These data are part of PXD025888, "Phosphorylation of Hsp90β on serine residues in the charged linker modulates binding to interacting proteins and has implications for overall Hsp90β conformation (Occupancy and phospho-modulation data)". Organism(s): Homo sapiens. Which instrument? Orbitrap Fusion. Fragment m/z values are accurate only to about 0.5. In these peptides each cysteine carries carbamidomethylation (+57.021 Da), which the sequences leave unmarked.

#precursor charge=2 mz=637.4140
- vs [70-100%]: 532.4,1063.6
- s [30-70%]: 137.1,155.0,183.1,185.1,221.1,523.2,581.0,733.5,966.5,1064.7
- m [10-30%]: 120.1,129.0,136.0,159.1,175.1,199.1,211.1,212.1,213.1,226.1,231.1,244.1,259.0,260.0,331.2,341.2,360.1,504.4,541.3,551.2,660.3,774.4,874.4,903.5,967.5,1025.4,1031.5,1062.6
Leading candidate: LPPPK(+8)PLPGTLK(+8) - 99%
Modified residues: a heavy SILAC label on K5 and a heavy SILAC label on K12 | Molecular formula: C49[13C]12H104N10[15N]4O14 | Bond coverage: 6 of 11 | Observed mass: 1272.813 Da | Residues whose order the peaks leave open: P4-K5, P6-L7, P8-L11
Fragment annotation: 137.1 -> y1-H2O; 155.0 -> y1; 183.1 -> a2; 211.1 -> b2; 523.2 -> y5; 532.4 -> y10++; 541.3 -> b5; 581.0 -> y11++; 733.5 -> y7; 966.5 -> y9; 967.5 -> y9 isotope; 1063.6 -> y10; 1064.7 -> y10 isotope